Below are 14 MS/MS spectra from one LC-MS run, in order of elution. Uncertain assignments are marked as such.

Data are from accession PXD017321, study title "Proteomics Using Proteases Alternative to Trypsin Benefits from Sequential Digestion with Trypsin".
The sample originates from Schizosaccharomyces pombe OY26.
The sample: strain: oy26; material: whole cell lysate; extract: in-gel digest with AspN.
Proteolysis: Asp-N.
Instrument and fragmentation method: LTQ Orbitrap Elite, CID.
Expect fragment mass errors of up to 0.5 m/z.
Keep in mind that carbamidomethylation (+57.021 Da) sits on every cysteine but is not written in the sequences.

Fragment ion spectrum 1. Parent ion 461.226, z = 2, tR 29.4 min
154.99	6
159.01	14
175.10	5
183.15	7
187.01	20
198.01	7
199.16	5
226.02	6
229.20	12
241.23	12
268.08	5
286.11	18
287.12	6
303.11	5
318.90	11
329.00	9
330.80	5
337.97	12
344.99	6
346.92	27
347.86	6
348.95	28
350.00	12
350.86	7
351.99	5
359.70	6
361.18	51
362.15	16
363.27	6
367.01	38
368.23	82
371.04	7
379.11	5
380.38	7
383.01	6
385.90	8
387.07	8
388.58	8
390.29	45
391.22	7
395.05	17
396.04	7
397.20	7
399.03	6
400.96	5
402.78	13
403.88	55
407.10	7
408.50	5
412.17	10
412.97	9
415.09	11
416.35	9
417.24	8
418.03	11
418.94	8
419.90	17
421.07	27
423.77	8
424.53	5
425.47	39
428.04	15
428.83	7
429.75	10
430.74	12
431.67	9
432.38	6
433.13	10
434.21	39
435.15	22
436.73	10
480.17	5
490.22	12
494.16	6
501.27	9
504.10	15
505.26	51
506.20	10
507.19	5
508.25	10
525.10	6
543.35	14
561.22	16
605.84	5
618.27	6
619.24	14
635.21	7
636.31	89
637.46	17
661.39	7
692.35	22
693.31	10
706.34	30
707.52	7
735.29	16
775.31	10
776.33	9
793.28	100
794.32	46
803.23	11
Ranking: {"DAVMN(+0.98)SRK": "95%"}
Fragment matches: 159.01 a2 | 187.01 b2 | 268.08 b3-18 | 286.11 b3 | 303.11 y2 | 368.23 y6(2+) | 390.29 y3 | 391.22 y3 M+1 | 403.88 y7(2+) | 505.26 y4 | 506.20 y4 M+1 | 618.27 y5-18 | 619.24 b6 | 636.31 y5 | 637.46 y5 M+1 | 735.29 y6 | 775.31 b7

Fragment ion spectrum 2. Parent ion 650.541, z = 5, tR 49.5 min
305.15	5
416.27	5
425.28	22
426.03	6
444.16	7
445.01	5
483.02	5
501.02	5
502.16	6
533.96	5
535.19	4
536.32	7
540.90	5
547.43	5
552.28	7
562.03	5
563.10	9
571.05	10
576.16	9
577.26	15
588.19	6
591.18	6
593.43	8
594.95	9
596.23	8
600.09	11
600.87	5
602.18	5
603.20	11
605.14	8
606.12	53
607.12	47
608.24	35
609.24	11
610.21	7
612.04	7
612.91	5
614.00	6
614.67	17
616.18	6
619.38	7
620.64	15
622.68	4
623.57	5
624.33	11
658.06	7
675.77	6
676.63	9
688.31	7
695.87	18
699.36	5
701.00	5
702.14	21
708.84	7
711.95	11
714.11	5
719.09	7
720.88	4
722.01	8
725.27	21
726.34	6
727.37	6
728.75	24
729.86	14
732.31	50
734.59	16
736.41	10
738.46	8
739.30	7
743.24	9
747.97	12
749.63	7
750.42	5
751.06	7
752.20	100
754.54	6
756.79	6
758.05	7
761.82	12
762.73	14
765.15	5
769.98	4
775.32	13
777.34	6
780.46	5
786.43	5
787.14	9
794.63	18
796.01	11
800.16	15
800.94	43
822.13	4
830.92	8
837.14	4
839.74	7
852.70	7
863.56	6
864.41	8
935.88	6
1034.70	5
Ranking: {"DKAESKVNEGKNEAAKVVKEEDLKSSETGK at M+1": "98%"}
Fragment matches: 305.15 y3 | 425.28 y8(2+) | 444.16 b4 | 736.41 y7

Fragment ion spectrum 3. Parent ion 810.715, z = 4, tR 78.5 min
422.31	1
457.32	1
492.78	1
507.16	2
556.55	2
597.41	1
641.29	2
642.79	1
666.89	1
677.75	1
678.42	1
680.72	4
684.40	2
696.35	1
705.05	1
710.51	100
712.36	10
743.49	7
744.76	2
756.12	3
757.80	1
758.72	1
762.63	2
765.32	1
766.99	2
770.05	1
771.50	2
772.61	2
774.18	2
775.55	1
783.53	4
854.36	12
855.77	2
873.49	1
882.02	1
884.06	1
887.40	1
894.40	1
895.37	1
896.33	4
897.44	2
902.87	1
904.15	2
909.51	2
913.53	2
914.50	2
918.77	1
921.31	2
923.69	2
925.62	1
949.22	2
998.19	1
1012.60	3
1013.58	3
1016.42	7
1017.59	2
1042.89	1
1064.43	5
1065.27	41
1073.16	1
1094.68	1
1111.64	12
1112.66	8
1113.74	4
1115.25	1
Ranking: {"DVNKIASQGVVPPQVPVPSEKNQKVLRQIA at M+1": "75%", "DVNKIASQGVVPPQVPVPSEKN(+0.98)QKVLRQIA": "10%", "other": "15%"}
Fragment matches (best match): 710.51 y19(3+) or b7-18 | 766.99 b15(2+) | 854.36 y15(2+) | 1012.60 b10 | 1013.58 b10 M+1 | 1016.42 y18(2+) | 1111.64 b11 | 1112.66 b11 M+1

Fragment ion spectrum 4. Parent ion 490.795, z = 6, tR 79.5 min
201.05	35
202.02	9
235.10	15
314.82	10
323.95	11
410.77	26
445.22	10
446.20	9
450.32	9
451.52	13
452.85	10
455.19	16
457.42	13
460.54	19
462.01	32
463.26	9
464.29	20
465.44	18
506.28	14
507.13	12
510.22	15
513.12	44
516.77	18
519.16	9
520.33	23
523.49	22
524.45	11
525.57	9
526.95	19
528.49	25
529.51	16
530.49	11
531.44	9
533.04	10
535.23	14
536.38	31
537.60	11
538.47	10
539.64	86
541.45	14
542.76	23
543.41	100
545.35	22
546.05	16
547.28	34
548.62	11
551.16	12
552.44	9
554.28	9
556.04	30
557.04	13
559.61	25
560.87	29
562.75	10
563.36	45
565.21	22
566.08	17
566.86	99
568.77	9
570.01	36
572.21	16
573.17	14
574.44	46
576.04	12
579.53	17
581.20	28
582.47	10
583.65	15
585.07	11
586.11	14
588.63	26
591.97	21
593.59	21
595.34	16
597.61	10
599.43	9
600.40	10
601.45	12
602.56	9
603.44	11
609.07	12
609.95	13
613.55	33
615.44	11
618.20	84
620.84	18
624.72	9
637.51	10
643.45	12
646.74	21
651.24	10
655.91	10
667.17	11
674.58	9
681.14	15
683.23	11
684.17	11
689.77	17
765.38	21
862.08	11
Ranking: {"DIDKEVAKLLQLKNLKLGGSEVSGKKK at M+1": "98%"}
Fragment matches: 201.05 a2 | 547.28 y5 | 563.36 b10(2+)

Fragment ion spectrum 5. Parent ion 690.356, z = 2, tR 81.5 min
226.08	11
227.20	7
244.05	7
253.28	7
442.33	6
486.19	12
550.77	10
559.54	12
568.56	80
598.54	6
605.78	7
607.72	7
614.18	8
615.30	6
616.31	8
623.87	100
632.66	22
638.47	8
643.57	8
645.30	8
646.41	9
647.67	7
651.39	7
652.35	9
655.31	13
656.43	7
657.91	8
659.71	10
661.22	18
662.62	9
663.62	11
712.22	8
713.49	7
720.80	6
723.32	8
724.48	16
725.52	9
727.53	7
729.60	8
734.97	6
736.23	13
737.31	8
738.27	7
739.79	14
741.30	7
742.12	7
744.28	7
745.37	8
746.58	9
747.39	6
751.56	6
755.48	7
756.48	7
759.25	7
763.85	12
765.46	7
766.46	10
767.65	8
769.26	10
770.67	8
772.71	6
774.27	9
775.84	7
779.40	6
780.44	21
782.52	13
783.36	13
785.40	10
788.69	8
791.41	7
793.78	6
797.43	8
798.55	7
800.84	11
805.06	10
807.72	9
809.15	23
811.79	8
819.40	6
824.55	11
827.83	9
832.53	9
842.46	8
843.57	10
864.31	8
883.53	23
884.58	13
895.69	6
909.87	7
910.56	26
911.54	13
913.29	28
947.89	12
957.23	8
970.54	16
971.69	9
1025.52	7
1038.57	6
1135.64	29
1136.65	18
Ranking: {"DQPKWKELTSF at M+1": "99%"}
Fragment matches: 226.08 b2-18 | 244.05 b2 | 253.28 y2 | 568.56 y9(2+) | 632.66 y10(2+) | 638.47 b5-17 | 655.31 b5 | 656.43 b5 M+1 | 724.48 y6 | 725.52 y6 M+1 | 755.48 a6 | 765.46 b6-18 | 766.46 b6-17 | 783.36 b6 | 910.56 y7 | 911.54 y7 M+1 | 1025.52 b8 | 1038.57 y8 | 1135.64 y9 | 1136.65 y9 M+1

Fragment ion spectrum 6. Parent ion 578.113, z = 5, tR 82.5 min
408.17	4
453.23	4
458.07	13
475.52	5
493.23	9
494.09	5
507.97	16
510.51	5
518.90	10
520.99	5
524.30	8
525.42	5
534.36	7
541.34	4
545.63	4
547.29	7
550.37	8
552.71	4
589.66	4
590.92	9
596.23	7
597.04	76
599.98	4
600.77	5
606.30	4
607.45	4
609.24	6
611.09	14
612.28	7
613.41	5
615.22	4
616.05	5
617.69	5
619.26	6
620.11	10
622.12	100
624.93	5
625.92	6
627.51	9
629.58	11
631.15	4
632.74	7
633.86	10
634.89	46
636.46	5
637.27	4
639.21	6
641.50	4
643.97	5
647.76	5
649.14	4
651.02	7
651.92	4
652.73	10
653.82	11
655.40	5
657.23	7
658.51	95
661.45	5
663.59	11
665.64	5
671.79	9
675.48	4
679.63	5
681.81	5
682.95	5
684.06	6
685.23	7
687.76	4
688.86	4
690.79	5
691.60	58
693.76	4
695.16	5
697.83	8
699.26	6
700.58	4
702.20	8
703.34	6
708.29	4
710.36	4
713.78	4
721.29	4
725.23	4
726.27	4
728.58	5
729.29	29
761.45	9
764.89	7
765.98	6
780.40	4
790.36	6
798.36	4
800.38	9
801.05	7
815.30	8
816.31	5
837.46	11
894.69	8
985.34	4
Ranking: {"DCINAQLVALGMASVIPKKKTSHFEK at M+1": "85%", "other": "15%"}
Fragment matches: 597.04 y16(3+) | 658.51 y18(3+) | 702.20 b6 | 800.38 y14(2+) | 815.30 b7 | 816.31 b7 M+1 | 894.69 y16(2+)

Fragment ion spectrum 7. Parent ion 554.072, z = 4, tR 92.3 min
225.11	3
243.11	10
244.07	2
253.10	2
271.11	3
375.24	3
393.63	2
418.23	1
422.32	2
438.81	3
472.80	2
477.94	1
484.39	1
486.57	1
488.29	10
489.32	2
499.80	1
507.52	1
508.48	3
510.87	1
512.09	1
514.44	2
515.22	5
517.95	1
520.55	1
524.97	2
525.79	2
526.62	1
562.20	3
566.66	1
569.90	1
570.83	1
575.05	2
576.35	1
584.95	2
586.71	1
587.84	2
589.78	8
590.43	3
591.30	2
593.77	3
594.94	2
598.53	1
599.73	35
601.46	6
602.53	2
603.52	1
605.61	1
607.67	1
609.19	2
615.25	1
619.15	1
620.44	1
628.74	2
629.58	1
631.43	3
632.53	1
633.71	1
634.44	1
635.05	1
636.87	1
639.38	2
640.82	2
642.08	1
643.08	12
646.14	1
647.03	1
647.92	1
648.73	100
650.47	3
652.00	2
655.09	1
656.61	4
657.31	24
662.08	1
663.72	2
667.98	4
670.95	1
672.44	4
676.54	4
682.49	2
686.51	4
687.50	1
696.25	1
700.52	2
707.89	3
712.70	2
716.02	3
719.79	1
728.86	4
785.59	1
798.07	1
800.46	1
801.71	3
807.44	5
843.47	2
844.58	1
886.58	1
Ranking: {"(+42.01)-DLFIRITPDKENKILSIR": "80%", "other": "20%"}
Fragment matches: 243.11 a2 | 271.11 b2 | 375.24 y3 | 488.29 y4 | 489.32 y4 M+1 | 599.73 y15(3+) | 601.46 y5 | 602.53 y5 M+1 | 643.08 b16(3+) or y16-17(3+) | 648.73 y16(3+) | 657.31 y11(2+) | 843.47 y7 | 844.58 y7 M+1

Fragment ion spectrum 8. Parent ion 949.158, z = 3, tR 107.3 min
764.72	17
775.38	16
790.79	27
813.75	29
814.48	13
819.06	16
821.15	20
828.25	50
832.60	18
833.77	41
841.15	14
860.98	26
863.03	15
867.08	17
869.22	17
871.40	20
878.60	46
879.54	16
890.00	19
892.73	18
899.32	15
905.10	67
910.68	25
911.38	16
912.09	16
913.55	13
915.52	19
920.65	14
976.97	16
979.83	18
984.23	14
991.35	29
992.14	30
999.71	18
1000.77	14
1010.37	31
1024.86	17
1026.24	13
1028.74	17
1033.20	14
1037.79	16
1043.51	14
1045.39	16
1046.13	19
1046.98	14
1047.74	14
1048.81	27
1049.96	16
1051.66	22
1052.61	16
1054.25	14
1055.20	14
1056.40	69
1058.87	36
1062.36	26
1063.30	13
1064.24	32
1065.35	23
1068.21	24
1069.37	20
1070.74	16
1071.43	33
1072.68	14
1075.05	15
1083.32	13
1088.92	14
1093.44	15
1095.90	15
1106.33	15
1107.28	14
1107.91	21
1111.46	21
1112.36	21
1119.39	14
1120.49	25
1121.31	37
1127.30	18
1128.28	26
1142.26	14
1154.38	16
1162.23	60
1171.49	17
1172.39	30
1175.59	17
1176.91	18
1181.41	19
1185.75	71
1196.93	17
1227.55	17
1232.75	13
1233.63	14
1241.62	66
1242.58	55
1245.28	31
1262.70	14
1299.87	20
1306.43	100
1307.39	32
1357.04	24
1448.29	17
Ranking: {"DIQKTEAEQLSRKVELLEEELETN at M+1": "98%"}
Fragment matches: 828.25 b21(3+) | 878.60 b15(2+) | 905.10 b23(3+) | 915.52 b8 | 1043.51 b9 | 1056.40 b18(2+) | 1241.62 b21(2+) | 1306.43 b22(2+)

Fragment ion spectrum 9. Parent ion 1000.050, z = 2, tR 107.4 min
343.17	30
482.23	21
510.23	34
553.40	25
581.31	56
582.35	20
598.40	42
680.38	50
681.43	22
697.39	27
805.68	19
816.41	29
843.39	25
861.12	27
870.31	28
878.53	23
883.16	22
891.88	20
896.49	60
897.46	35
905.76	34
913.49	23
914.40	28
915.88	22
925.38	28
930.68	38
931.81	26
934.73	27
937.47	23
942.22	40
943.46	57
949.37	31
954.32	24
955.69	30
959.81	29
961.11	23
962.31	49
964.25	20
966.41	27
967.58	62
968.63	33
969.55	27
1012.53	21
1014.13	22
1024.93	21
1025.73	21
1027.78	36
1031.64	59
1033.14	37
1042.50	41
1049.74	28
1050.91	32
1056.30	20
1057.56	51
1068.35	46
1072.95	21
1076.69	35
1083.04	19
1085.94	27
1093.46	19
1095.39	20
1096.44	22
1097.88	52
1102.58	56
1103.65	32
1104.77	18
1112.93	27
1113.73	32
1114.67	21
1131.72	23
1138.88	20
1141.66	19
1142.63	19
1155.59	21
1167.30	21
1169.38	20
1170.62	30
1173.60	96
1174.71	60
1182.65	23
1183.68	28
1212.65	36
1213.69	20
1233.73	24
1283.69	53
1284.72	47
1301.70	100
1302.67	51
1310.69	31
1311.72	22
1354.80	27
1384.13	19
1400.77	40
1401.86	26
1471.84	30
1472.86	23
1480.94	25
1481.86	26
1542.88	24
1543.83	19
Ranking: {"DNLLAAVKAATNKGIEEAGI at M+1": "99%"}
Fragment matches: 343.17 b3 | 510.23 b5-17 | 581.31 b6-17 | 582.35 b6-17 M+1 | 598.40 b6 | 680.38 b7-17 | 681.43 b7-17 M+1 | 697.39 b7 | 816.41 y8 | 878.53 b9-18 | 896.49 b9 | 897.46 b9 M+1 | 913.49 y9-17 | 942.22 y19(2+) | 967.58 b10 | 968.63 b10 M+1 | 1031.64 y10 | 1102.58 y11 | 1103.65 y11 M+1 | 1155.59 y12-18 | 1173.60 y12 | 1174.71 y12 M+1 | 1182.65 b12 | 1301.70 y13 | 1302.67 y13 M+1 | 1310.69 b13 | 1311.72 b13 M+1 | 1400.77 y14 | 1401.86 y14 M+1 | 1471.84 y15 | 1472.86 y15 M+1 | 1480.94 b15 | 1481.86 b15 M+1 | 1542.88 y16 | 1543.83 y16 M+1

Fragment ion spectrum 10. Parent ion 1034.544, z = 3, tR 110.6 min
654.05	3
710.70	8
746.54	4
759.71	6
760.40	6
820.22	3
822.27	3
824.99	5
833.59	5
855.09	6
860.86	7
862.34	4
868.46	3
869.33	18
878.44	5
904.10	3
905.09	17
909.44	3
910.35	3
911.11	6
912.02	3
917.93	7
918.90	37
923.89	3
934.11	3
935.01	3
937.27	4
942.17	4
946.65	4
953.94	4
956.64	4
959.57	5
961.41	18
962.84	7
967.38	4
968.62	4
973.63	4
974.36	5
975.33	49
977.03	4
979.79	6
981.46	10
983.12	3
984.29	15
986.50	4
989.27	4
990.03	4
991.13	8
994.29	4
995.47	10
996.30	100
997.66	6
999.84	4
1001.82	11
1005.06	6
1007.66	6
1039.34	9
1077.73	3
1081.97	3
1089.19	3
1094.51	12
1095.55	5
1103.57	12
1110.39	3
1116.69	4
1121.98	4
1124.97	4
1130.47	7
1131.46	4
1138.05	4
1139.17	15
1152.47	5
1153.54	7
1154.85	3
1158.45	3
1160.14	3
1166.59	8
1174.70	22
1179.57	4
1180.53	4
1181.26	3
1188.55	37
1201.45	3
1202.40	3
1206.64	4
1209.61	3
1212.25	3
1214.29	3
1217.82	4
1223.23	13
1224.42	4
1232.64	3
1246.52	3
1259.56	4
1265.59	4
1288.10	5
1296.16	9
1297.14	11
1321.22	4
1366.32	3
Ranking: {"DLN(+0.98)NAREISRHIVFAVLKQAVSEGM(+15.99)STV": "50%", "DLNN(+0.98)AREISRHIVFAVLKQAVSEGM(+15.99)STV": "35%", "other": "15%"}
Fragment matches (best match): 869.33 b15(2+) | 918.90 b16(2+) | 975.33 b17(2+) | 996.30 y27(3+) | 1039.34 b18(2+) | 1094.51 b19-18(2+) | 1103.57 b19(2+) | 1139.17 b20(2+) | 1188.55 b21(2+) | 1223.23 b22-18(2+) | 1265.59 y12 | 1297.14 b23(2+)

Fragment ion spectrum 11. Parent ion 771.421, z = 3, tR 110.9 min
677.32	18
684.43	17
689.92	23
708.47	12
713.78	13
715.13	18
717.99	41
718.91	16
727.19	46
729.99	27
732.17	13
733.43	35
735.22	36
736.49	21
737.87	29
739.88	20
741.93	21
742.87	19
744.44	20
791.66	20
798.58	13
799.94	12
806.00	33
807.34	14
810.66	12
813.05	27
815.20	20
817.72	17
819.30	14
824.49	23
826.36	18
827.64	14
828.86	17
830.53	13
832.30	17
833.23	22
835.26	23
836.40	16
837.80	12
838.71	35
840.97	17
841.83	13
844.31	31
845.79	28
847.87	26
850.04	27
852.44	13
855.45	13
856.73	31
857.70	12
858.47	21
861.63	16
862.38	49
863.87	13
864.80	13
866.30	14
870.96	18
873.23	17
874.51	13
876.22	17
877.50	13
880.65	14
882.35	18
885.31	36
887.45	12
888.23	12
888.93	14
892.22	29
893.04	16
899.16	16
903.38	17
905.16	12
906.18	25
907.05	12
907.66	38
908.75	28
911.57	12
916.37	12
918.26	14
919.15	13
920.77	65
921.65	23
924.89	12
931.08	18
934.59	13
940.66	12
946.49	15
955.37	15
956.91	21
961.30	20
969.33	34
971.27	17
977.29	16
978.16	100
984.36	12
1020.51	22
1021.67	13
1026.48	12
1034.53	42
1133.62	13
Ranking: {"DELN(+0.98)GAIEHAKILYEQILNK": "60%", "DELNGAIEHAKILYEQILNK at M+1": "30%"}
Fragment matches (best match): 733.43 y19(3+) | 744.44 y6 | 856.73 y14(2+) | 892.22 y15(2+) | 907.66 y7 | 908.75 y7 M+1 | 920.77 y16(2+) | 978.16 y17(2+) | 1020.51 y8 | 1021.67 y8 M+1 | 1034.53 y18(2+) | 1133.62 y9

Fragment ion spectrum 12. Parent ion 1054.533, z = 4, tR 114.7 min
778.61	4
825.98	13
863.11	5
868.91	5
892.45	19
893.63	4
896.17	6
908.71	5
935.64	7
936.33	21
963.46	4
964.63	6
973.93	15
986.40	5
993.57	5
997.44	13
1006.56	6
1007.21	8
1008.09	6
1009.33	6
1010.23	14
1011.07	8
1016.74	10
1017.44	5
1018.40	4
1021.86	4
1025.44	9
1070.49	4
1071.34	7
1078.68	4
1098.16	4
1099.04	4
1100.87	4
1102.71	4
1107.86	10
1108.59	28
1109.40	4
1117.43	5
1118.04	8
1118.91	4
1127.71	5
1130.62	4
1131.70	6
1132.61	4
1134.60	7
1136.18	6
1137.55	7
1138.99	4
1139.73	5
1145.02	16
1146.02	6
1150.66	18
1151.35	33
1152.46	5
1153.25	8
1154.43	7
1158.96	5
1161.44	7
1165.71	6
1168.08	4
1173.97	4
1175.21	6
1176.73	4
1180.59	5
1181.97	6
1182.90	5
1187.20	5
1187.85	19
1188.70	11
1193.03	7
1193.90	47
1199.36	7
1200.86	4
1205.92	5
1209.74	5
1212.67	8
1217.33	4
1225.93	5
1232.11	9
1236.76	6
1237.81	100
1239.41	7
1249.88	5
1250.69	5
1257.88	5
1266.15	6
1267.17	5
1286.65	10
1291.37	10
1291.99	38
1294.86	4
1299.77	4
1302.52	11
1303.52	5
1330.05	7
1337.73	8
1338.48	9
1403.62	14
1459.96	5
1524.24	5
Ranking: {"DNLYMQQFQQLMAQGNYSEAAKVAASSPRGILRTSQVI at M+1": "75%", "DNLYMQQFQQLMAQ(+0.98)GNYSEAAKVAASSPRGILRTSQVI": "5%", "other": "20%"}
Fragment matches (best match): 825.98 y24(3+) | 892.45 y26(3+) or y17(2+) | 1150.66 y32(3+) or b9-18 | 1237.81 y24(2+) | 1291.37 y35(3+) | 1302.52 y25(2+) | 1337.73 y26(2+) | 1403.62 y27(2+)

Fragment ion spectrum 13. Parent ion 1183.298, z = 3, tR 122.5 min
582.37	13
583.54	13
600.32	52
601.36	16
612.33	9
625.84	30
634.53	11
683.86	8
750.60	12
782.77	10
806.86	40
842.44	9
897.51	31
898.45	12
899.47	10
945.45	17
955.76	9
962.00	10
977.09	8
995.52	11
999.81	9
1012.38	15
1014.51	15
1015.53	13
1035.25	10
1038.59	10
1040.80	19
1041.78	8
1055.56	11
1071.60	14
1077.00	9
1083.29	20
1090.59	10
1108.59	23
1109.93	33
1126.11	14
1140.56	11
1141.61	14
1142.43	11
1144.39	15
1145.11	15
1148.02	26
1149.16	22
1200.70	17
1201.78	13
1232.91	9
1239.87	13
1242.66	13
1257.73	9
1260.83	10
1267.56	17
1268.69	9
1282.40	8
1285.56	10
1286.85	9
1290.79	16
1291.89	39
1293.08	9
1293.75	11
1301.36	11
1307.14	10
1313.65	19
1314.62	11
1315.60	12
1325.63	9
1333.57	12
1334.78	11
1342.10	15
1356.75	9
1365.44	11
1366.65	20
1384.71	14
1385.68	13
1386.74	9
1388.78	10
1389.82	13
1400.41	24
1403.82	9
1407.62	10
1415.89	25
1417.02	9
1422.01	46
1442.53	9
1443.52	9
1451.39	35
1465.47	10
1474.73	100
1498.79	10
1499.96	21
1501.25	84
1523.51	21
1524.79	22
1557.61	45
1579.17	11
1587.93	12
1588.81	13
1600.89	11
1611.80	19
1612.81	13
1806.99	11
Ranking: {"DASVKVPAEWTTVN(+0.98)IKPKDSVSEVTFAVLSQLS at M+1": "90%"}
Fragment matches: 582.37 b6-18 | 600.32 b6 | 601.36 b6 M+1 | 806.86 b15(2+) | 897.51 b9 | 898.45 b9 M+1 | 1232.91 y23(2+) | 1267.56 b12-18 | 1268.69 b12-18 M+1 | 1285.56 b12 | 1291.89 b24(2+) | 1325.63 y24(2+) | 1366.65 b13-18 | 1384.71 b13 | 1385.68 b13 M+1 | 1415.89 b26(2+) | 1451.39 b27(2+) | 1474.73 y27(2+) | 1501.25 b28(2+) | 1557.61 b29(2+) | 1587.93 y29(2+) | 1600.89 b30(2+) | 1806.99 y17

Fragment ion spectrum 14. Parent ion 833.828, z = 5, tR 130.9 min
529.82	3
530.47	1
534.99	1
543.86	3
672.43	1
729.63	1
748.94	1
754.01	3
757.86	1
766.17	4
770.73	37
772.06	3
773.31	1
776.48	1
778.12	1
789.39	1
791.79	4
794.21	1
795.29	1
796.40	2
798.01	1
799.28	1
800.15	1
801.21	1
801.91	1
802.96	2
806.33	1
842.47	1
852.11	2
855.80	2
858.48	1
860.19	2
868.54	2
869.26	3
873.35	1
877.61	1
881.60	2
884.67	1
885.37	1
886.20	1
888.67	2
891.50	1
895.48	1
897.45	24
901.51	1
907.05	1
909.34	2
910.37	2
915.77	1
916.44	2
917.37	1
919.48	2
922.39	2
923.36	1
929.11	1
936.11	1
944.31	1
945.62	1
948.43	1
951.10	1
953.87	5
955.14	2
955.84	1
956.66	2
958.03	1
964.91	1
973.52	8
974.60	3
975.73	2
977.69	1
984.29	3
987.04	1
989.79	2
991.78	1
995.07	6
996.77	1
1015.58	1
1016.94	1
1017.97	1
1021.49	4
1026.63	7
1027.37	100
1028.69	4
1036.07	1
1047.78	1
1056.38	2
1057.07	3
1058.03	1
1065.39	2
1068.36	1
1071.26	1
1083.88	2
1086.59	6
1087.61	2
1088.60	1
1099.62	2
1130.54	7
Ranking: {"DEKLSELTGIPGCIFVHASGFIGGN(+0.98)QTFEGALEMARKAL": "40%", "DEKLSELTGIPGCIFVHASGFIGGNQTFEGALEMARKAL at M+1": "35%", "DEKLSELTGIPGCIFVHASGFIGGNQ(+0.98)TFEGALEMARKAL": "10%", "other": "15%"}
Fragment matches (best match): 543.86 b10(2+) | 897.45 y17(2+) | 973.52 b9 | 974.60 b9 M+1 | 1027.37 y29(3+) or y19(2+) | 1086.59 b10 | 1087.61 b10 M+1